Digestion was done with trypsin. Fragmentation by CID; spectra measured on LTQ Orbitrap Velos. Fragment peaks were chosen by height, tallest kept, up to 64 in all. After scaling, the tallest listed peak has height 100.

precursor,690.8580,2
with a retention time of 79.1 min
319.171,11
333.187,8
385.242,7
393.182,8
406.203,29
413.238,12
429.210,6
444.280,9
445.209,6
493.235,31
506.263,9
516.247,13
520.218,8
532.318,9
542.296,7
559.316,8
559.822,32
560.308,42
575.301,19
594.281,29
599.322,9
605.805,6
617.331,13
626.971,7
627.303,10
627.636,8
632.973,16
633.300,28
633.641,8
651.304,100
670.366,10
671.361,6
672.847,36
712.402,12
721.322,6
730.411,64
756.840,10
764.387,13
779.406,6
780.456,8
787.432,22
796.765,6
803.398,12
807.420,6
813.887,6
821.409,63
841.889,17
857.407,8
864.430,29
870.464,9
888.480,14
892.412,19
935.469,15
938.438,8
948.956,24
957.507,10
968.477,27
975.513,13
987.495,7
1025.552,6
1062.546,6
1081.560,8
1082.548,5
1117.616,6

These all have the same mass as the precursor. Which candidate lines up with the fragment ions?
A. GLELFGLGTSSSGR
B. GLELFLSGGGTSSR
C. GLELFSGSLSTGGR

A, namely GLELFGLGTSSSGR. Matched b and y ions: 18 for A, 6 for B and 6 for C.

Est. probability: 99%
Labelled peaks: 319.171 is y3, 406.203 is y4, 493.235 is y5, 594.281 is y6, 651.304 is y7, 764.387 is y8, 821.409 is y9, 968.477 is y10, 1081.560 is y11, 605.805 is y12^2, 413.238 is b4, 560.308 is b5, 617.331 is b6, 730.411 is b7, 787.432 is b8, 888.480 is b9, 975.513 is b10, 1062.546 is b11, 803.398 is y9-H2O, 542.296 is b5-H2O, 599.322 is b6-H2O, 712.402 is b7-H2O, 870.464 is b9-H2O, 957.507 is b10-H2O, 385.242 is a4